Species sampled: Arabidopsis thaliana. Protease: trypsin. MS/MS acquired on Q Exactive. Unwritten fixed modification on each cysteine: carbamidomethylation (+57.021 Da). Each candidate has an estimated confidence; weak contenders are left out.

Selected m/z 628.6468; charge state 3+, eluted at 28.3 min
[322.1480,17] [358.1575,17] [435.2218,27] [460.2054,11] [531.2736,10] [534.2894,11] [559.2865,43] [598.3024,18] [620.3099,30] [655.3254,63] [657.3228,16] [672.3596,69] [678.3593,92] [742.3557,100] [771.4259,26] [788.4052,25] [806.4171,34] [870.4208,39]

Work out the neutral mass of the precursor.
By the relation M = (m/z − 1.00728) × 3, M is 1882.919 Da.

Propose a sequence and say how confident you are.
SKDEVIVNEQSGYLM(+15.99)R
Assignment confidence: 99%

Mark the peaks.
mz,ion
742.3557,y6
678.3593,y6-CH4SO
672.3596,b6
655.3254,y5
870.4208,y7
806.4171,y7-CH4SO
771.4259,b7
598.3024,y4
460.2054,b4

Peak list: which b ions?
b4, b6 and b7.

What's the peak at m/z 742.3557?
m/z 742.3557 is assigned as y6, that is, the last 6 residues (SGYLMR), charge 1+.

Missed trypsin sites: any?
Missed cleavage count: 1; located after K2.